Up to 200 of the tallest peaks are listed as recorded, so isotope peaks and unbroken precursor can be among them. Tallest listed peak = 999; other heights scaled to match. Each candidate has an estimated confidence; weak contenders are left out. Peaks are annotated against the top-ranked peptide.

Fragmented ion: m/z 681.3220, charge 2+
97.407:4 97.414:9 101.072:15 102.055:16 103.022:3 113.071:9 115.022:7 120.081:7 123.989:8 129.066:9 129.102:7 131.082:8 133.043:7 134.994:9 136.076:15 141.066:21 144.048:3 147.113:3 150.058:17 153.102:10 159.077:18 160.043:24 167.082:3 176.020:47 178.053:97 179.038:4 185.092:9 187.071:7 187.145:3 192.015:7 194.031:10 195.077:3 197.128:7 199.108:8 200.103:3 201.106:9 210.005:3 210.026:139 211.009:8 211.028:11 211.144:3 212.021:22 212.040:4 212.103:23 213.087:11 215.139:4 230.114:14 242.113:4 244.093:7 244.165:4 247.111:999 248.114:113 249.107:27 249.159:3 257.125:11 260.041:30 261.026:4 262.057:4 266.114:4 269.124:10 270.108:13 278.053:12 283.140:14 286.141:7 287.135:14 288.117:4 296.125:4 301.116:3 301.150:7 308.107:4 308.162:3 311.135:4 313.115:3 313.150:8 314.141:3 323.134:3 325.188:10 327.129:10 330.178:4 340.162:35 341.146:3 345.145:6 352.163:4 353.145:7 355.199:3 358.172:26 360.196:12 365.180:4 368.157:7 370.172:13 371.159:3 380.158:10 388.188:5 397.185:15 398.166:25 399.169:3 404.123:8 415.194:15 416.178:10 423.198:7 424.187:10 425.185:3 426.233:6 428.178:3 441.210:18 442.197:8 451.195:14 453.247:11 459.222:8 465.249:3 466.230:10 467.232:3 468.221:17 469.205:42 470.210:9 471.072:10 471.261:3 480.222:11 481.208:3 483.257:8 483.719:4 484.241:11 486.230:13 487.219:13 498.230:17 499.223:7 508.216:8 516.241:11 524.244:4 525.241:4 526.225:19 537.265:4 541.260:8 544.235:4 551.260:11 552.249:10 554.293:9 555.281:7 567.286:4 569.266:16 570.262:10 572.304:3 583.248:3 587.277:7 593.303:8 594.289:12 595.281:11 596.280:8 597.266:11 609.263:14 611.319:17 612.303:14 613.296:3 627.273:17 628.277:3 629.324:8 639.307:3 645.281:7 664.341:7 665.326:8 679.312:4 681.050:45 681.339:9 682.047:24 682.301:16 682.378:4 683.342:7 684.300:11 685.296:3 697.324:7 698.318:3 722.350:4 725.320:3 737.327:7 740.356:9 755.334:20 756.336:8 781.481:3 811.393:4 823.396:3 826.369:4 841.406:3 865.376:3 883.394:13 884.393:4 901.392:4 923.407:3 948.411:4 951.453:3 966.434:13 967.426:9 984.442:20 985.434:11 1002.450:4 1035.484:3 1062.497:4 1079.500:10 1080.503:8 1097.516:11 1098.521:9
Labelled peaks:
- 150.058: y1
- 247.111: y2
- 360.196: y3
- 159.077: b2
- 288.117: b3
- 345.145: b4
- 416.178: b5
- 487.219: b6
- 544.235: b7
- 645.281: b8
- 1002.450: b12
- 141.066: b2-H2O
- 270.108: b3-H2O
- 327.129: b4-H2O
- 398.166: b5-H2O
- 469.205: b6-H2O
- 526.225: b7-H2O
- 627.273: b8-H2O
- 684.300: b9-H2O
- 755.334: b10-H2O
- 883.394: b11-H2O
- 984.442: b12-H2O
- 1097.516: b13-H2O
- 131.082: a2
- 459.222: a6
- 516.241: a7
- 129.066: internal-GA
- 187.071: internal-EG
- 187.145: internal-TL-CO
- 197.128: internal-TL-H2O
- 200.103: internal-AQ
- 211.144: internal-LP
- 212.103: internal-QT-H2O
- 215.139: internal-TL
- 230.114: internal-QT
- 257.125: internal-GAQ
- 283.140: internal-AQT-H2O
- 287.135: internal-AGTG
- 301.150: internal-AQT
- 358.172: internal-TGAQ
- 101.072: Q immonium
- 102.055: E immonium
- 248.114: y2 13C
- 399.169: b5-H2O 13C
- 470.210: b6-H2O 13C
- 628.277: b8-H2O 13C
- 756.336: b10-H2O 13C
- 884.393: b11-H2O 13C
- 1098.521: b13-H2O 13C
Candidate sequences:
#1 GTEGAAGTGAQTLPM	fairly confident, 90%
Molecular formula: C55H92N16O22S; Calculated mass: 1360.6293 Da; Matched intensity: 53%; Bond coverage: 10 of 14; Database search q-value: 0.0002; Cleavage: one end was not made by the enzyme

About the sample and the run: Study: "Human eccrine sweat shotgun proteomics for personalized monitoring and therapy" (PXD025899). Sampled organism(s): Homo sapiens. Sample details: run type: pooled QC. Proteins were digested with trypsin. Instrument = Q Exactive Plus; fragmentation = HCD.